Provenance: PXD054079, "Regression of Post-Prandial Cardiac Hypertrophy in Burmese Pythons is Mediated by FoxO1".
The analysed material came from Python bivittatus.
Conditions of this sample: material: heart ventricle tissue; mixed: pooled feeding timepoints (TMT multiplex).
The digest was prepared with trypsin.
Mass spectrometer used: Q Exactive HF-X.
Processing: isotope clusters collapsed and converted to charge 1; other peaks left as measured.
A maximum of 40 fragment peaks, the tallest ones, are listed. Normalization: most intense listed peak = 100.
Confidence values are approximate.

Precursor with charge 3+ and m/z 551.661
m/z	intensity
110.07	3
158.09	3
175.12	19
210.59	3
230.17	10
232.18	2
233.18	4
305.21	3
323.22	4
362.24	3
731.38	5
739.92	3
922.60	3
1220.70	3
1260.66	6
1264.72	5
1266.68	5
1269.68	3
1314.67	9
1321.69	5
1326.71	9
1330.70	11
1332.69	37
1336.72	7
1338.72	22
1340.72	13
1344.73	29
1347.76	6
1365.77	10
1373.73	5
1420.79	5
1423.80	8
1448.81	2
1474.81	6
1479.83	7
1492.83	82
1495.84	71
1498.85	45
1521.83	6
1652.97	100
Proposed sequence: [TMTpro]-GAGK[TMTpro]GGGGGGTIR, probability 90%
Modifications: a TMTpro tag on the N-terminus and a TMTpro tag on K4 | Monoisotopic mass: 1651.9615 Da | Share of listed intensity explained: 28% | Bond coverage: 6 of 12 | From protein: ATPase inhibitor, mitochondrial (ATP5IF1, A0A9F2WHK7) | Protein positions: 38-50
Marked peaks:
110.07	3	unassigned
158.09	3	y1-NH3
175.12	19	y1
210.59	3	unassigned
230.17	10	unassigned
232.18	2	unassigned
233.18	4	unassigned
305.21	3	whole tag
323.22	4	unassigned
362.24	3	b1
731.38	5	y9
739.92	3	unassigned
922.60	3	b4
1220.70	3	y11
1260.66	6	unassigned
1264.72	5	b10
1266.68	5	unassigned
1269.68	3	unassigned
1314.67	9	unassigned
1321.69	5	unassigned
1326.71	9	unassigned
1330.70	11	unassigned
1332.69	37	unassigned
1336.72	7	unassigned
1338.72	22	unassigned
1340.72	13	unassigned
1344.73	29	unassigned
1347.76	6	b11-H2O
1365.77	10	b11
1373.73	5	unassigned
1420.79	5	unassigned
1423.80	8	unassigned
1448.81	2	unassigned
1474.81	6	unassigned
1479.83	7	unassigned
1492.83	82	unassigned
1495.84	71	unassigned
1498.85	45	unassigned
1521.83	6	unassigned
1652.97	100	precursor